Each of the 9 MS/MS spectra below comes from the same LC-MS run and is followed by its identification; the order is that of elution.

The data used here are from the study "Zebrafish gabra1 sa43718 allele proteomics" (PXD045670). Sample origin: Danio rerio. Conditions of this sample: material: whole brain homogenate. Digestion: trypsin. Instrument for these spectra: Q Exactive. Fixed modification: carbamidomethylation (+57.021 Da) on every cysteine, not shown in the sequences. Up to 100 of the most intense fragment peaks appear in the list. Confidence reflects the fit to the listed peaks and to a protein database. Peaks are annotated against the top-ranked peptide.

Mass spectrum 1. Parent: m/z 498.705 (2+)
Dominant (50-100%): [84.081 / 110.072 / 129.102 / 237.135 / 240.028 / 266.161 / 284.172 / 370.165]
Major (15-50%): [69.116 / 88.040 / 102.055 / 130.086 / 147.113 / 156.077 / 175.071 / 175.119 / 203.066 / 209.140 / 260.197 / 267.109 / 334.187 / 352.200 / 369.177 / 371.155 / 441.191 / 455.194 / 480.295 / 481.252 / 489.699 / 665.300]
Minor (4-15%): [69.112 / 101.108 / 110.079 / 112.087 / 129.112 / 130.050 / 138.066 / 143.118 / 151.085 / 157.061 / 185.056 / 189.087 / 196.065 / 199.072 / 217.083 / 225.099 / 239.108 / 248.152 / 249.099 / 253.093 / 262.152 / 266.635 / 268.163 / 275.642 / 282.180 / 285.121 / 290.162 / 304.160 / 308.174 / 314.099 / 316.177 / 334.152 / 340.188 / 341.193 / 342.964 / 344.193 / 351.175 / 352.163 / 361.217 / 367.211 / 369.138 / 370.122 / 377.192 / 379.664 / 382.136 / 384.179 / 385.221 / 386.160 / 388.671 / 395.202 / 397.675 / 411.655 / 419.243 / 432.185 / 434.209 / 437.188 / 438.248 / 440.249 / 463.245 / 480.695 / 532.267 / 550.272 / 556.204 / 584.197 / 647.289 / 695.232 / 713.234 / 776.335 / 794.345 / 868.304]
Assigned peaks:
ion	m/z
y1	147.113
y2	284.172
y4	550.272
y4^2+	275.642
y5	665.300
y6	794.345
y6^2+	397.675
y7^2+	441.191
b2	203.066
b5	584.197
b6	713.234
y1-H2O	129.102
y1-NH3	130.086
y2-H2O	266.161
y3-H2O	395.202
y4-H2O	532.267
y4-H2O^2+	266.635
y5-H2O	647.289
y6-H2O	776.335
y6-H2O^2+	388.671
y7-H2O^2+	432.185
b2-H2O	185.056
b3-H2O	314.099
b6-H2O	695.232
a1	88.040
a2	175.071
a5	556.204
p-H2O^2+	489.699
internal EDH	382.136
immonium K-NH3	84.081
immonium K	101.108
immonium E	102.055
immonium H	110.072
Sequence: DSEDHEHK
Confidence: 99%

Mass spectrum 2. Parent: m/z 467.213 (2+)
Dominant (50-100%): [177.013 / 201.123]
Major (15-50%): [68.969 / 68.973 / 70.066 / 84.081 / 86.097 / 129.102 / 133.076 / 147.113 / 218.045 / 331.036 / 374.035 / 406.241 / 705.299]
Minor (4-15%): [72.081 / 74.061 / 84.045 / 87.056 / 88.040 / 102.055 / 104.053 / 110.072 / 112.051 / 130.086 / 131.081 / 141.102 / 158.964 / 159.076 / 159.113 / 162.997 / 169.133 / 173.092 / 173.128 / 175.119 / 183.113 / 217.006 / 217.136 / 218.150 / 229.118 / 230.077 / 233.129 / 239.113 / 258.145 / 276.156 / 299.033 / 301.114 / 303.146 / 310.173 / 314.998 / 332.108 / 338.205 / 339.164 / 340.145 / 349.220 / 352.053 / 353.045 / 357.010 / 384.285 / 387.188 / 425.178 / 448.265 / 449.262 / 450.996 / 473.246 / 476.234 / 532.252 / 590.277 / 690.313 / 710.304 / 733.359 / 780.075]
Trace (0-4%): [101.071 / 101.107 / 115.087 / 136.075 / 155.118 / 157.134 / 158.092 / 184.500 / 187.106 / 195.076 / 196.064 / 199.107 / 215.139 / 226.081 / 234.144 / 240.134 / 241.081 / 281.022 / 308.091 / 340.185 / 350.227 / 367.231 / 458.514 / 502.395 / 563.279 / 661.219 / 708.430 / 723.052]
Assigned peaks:
ion	m/z
y1	147.113
y2	276.156
y4	476.234
y5	590.277
y6	705.299
b2	229.118
y1-H2O	129.102
y1-NH3	130.086
y2-H2O	258.145
y3-H2O	387.188
a1	88.040
a2	201.123
internal DNA	301.114
immonium E-H2O	84.045
immonium K-NH3	84.081
immonium L/I	86.097
immonium N	87.056
immonium K	101.107
immonium E	102.055
Sequence: DLDNAEEK
Confidence: 99%

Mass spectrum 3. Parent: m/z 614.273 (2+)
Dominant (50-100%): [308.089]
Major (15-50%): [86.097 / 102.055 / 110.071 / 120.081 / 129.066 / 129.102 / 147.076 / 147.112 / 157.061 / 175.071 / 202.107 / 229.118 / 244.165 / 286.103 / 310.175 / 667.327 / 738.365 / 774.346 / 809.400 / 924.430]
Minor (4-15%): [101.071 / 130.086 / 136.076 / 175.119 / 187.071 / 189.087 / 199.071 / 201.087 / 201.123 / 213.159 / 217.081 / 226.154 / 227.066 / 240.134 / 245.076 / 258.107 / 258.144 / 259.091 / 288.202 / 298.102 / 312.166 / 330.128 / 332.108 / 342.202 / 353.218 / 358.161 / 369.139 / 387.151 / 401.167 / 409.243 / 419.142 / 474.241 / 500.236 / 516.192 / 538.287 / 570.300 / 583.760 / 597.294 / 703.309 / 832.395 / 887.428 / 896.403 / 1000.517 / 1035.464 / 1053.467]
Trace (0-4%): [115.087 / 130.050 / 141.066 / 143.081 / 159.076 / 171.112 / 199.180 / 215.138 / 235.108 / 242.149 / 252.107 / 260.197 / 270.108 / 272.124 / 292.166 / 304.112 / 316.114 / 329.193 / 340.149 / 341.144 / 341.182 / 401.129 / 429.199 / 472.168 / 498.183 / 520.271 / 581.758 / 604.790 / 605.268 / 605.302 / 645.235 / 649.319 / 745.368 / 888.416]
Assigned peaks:
ion	m/z
y1	147.112
y2	310.175
y3	409.243
y4	538.287
y5	667.327
y6	738.365
y7	809.400
y8	924.430
y9	1053.467
b2	175.071
b3	304.112
b4	419.142
y1-H2O	129.102
y1-NH3	130.086
y2-H2O	292.166
y4-H2O	520.271
y5-H2O	649.319
y9-H2O	1035.464
b2-H2O	157.061
b3-H2O	286.103
b4-H2O	401.129
b5-H2O	472.168
a2	147.076
p-H2O^2+	605.268
internal DAA	258.107
internal AAE	272.124
internal EDA-H2O	298.102
internal EDA	316.114
internal AEE	330.128
internal SED	332.108
internal EEV-H2O	340.149
internal EEV	358.161
internal EDAA	387.151
internal AAEE	401.167
internal AEEV	429.199
immonium E	102.055
immonium Y	136.076
Sequence: SSEDAAEEVYK
Confidence: 99%
Likely also present: VEIIANDQGNR, charge 2, m/z 614.82; its peaks: y1 175.119, b2 229.118, b3 342.202, y4 474.241, y6 703.309, y7 774.346, y8 887.428, y9 1000.517

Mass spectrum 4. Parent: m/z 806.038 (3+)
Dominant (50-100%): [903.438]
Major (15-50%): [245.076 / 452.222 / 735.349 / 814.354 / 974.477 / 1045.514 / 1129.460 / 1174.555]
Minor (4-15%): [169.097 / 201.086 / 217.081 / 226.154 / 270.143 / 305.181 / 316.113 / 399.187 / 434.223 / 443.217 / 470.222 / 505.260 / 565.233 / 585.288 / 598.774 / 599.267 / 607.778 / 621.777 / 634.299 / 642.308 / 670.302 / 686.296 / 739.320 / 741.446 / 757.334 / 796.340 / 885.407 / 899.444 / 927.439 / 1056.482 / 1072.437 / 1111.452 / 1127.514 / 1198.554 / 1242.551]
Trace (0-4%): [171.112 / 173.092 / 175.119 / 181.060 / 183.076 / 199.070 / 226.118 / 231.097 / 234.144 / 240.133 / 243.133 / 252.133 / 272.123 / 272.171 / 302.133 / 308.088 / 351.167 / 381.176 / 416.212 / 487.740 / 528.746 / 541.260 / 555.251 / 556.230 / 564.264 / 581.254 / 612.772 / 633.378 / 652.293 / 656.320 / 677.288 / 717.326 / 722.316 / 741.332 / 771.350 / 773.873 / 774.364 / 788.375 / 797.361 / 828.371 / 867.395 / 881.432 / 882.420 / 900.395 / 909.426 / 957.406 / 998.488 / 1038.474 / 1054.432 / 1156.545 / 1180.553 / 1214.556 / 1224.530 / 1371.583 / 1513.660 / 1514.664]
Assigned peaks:
ion	m/z
y2	234.144
y3	305.181
y4	434.223
y5	505.260
y6	634.299
y7	735.349
y9	903.438
y9^2+	452.222
y10	974.477
y10^2+	487.740
y11	1045.514
y12	1174.555
b2	245.076
b3	316.113
b5	541.260
b6	642.308
b7	771.350
b8	900.395
b9	957.406
b10	1072.437
b11	1129.460
b11^2+	565.233
b12	1242.551
b12^2+	621.777
b13	1371.583
b13^2+	686.296
b15	1513.660
b15^2+	757.334
y4-H2O	416.212
y8-H2O	788.375
y9-H2O^2+	443.217
y12-H2O	1156.545
b10-H2O	1054.432
b11-H2O	1111.452
b11-H2O^2+	556.230
b12-H2O	1224.530
b12-H2O^2+	612.772
b13-H2O^2+	677.288
a2	217.081
a12	1214.556
internal AP	169.097
internal GI	171.112
internal AT	173.092
internal EA-H2O	183.076
internal EA	201.086
internal PK	226.154
internal TE	231.097
internal AAP	240.133
internal IE	243.133
internal PAT-H2O	252.133
internal PAT	270.143
internal EAA	272.123
internal ATE	302.133
internal PATE	399.187
internal PATEA	470.222
internal PKTEE	585.288
internal PATEAE	599.267
b15 13C	1514.664
Sequence: DEAPKTEEGDGIEAAPATEAEASK
Confidence: 99%

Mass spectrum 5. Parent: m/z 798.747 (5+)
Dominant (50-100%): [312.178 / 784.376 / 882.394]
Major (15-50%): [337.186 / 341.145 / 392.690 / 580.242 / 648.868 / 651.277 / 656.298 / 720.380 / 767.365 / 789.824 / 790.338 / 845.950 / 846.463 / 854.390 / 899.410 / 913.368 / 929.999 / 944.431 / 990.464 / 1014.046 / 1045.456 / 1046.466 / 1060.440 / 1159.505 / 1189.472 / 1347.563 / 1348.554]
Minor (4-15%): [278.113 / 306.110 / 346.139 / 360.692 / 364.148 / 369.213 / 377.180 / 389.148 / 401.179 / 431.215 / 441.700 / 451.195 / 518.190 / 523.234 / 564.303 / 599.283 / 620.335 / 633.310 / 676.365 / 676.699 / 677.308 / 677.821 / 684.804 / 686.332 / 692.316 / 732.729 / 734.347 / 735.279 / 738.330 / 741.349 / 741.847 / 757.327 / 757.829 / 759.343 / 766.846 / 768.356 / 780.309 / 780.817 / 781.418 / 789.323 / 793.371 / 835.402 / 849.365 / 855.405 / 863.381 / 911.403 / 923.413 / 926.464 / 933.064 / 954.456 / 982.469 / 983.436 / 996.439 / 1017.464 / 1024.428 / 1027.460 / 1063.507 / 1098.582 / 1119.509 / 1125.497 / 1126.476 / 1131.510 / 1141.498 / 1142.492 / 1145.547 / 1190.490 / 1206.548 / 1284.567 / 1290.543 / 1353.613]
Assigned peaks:
ion	m/z
y2	312.178
y6	784.376
y6^2+	392.690
y7	899.410
y8	1046.466
y9	1145.547
y13^2+	790.338
y17^2+	983.436
b3	401.179
b5	599.283
b6	656.298
b7^2+	377.180
b8	882.394
b8^2+	441.700
b9	1045.456
b9^2+	523.234
b10	1159.505
y6-CH4SO	720.380
y6-CH4SO^2+	360.692
y7-CH4SO	835.402
y8-CH4SO	982.469
b9-H2O	1027.460
b10-H2O	1141.498
b10-NH3	1142.492
b19-NH3^2+	1125.497
b23-NH3^2+	1290.543
a9	1017.464
a10	1131.510
internal NPE	341.145
Sequence: DERPTGPEYNPENPYHQNQGSEGTM[+15.9949]VFDPM[+15.9949]LDHR
Confidence: 90%
Likely also present: M[+15.9949]TGTEFDFAEM[+15.9949]ER, charge 2, m/z 798.32; its peaks: b3 306.110, y3 451.195, y4 580.242, y5 651.277, y7 913.368, y8 1060.440

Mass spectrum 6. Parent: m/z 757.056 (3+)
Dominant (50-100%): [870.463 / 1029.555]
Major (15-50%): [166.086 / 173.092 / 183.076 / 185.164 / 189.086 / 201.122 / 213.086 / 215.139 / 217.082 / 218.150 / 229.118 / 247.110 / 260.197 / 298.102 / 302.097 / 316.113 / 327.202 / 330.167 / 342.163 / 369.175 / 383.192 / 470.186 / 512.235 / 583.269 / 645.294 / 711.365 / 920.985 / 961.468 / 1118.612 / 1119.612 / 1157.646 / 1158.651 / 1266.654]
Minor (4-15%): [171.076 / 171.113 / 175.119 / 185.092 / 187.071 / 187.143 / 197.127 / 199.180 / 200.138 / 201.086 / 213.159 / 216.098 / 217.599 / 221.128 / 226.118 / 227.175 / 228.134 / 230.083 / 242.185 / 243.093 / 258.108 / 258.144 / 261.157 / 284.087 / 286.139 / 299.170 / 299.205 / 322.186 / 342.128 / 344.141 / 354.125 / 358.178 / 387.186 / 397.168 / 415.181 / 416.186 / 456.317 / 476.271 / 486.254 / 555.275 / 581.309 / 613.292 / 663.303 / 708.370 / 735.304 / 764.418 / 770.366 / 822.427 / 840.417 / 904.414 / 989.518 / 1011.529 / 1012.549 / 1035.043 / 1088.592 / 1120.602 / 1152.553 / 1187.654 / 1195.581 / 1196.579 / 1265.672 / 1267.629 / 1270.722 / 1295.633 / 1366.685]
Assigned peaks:
ion	m/z
y2	260.197
y4	476.271
y9	1029.555
y10	1157.646
y13^2+	764.418
y15^2+	870.463
y16^2+	920.985
y18^2+	1035.043
b2	201.086
b3	316.113
y2-H2O	242.185
b2-H2O	183.076
b3-H2O	298.102
b5-H2O	512.235
a2	173.092
internal DLT	330.167
internal PDE	342.128
internal PDEQ	470.186
internal PDEQL	583.269
internal PDEQLK	711.365
y10 13C	1158.651
Sequence: EADLTPDEQLKPQTNISELK
Confidence: 99%

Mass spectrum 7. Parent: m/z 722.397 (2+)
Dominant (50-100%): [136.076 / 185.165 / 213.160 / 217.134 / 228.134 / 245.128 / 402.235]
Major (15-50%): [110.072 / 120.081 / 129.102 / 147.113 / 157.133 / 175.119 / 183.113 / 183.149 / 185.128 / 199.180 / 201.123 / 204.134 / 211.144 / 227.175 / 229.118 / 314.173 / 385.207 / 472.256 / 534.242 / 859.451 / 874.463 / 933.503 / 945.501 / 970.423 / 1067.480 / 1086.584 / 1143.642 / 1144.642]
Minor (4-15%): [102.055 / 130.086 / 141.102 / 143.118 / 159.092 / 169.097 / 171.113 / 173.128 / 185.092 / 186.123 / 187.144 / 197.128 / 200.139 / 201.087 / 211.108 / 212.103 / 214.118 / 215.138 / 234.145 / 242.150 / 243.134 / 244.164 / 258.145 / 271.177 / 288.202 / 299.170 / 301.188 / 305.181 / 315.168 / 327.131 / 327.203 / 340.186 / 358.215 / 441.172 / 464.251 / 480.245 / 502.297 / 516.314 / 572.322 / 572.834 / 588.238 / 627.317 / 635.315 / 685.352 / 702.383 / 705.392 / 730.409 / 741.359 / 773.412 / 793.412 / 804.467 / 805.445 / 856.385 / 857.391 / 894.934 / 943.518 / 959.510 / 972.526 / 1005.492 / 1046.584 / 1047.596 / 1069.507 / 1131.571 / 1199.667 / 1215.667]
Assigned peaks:
ion	m/z
y1	147.113
y2	234.145
y3	305.181
y4	402.235
y7	730.409
y8	859.451
y10	1086.584
y11	1199.667
b2	245.128
b3	358.215
b4	472.256
y1-H2O	129.102
y1-NH3	130.086
y4-NH3	385.207
a2	217.134
immonium E	102.055
immonium F	120.081
Sequence: PFINIETNLPASK
Confidence: 99%
Likely also present: VLYPNDNFFEGK, charge 2, m/z 721.85; its peaks: y2 204.134, b2 213.160, y4 480.245, y5 627.317, y6 741.359, y7 856.385, y8 970.423, y9 1067.480

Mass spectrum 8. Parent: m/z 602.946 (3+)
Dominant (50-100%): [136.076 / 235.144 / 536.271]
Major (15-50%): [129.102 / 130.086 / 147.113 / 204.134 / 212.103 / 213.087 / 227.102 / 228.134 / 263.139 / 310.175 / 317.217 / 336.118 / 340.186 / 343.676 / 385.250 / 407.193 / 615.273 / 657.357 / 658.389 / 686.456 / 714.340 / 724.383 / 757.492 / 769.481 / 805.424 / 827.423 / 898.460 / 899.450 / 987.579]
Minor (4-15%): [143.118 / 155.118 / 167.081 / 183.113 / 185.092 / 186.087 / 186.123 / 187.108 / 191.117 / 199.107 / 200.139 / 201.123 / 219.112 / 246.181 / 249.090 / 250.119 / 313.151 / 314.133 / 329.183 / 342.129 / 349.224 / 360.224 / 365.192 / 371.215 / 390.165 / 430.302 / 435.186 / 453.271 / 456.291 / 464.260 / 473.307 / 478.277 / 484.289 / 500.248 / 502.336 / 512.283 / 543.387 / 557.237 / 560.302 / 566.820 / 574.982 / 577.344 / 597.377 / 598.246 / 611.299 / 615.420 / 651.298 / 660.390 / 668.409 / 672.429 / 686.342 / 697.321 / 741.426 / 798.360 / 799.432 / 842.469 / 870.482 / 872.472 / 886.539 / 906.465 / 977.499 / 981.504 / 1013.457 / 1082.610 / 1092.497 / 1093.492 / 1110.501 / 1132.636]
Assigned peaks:
ion	m/z
y1	147.113
y2	310.175
y4	536.271
y5	651.298
y6	798.360
y8	1013.457
y9	1110.501
b2	263.139
b5	598.246
b6	697.321
y1-H2O	129.102
y1-NH3	130.086
y9-H2O	1092.497
y9-NH3	1093.492
a2	235.144
internal PNT	313.151
internal YGD	336.118
internal DPE	342.129
internal PEY	390.165
internal VYGD	435.186
immonium Y	136.076
Sequence: YVYGDVPNTFDPEYK
Confidence: 99%
Likely also present: DDLRDVLATM[+15.9949]GQLNVK, charge 3, m/z 601.98; its peaks: y2 246.181, y3 360.224, y4 473.307, b4 500.248, b5 615.273, y6 658.389, b6 714.340, y7 805.424, b7 827.423, b8 898.460, y8 906.465

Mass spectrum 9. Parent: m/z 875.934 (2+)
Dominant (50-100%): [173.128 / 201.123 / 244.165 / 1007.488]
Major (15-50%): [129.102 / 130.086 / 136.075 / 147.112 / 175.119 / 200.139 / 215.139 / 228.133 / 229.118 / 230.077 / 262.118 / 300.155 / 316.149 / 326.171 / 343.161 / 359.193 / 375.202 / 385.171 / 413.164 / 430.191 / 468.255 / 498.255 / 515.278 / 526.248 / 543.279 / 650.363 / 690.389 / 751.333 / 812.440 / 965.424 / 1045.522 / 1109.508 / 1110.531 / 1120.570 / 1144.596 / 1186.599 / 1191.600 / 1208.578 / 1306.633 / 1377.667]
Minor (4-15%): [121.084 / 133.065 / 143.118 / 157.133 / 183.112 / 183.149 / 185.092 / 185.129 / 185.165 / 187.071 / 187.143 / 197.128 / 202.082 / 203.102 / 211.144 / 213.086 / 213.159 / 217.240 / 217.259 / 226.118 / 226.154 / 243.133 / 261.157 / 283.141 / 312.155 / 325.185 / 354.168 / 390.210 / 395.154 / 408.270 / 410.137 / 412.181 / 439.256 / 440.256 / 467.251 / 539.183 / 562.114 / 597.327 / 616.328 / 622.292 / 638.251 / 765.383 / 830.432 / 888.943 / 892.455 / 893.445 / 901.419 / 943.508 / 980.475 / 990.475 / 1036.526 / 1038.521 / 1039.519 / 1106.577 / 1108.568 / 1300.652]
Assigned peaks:
ion	m/z
y1	147.112
y2	244.165
y3	359.193
y8	980.475
y9	1109.508
y10	1208.578
b2	201.123
b3	316.149
b4	430.191
b5	543.279
y1-H2O	129.102
y1-NH3	130.086
y2-H2O	226.154
y9-CH4SO	1045.522
b2-H2O	183.112
b4-H2O	412.181
b4-NH3	413.164
b5-NH3	526.248
a2	173.128
a5	515.278
internal VDP	312.155
internal LDN	343.161
internal DFM[+15.9949]	410.137
internal EDFM[+15.9949]	539.183
Sequence: SLDNIVEDFM[+15.9949]IVDPK
Confidence: 99%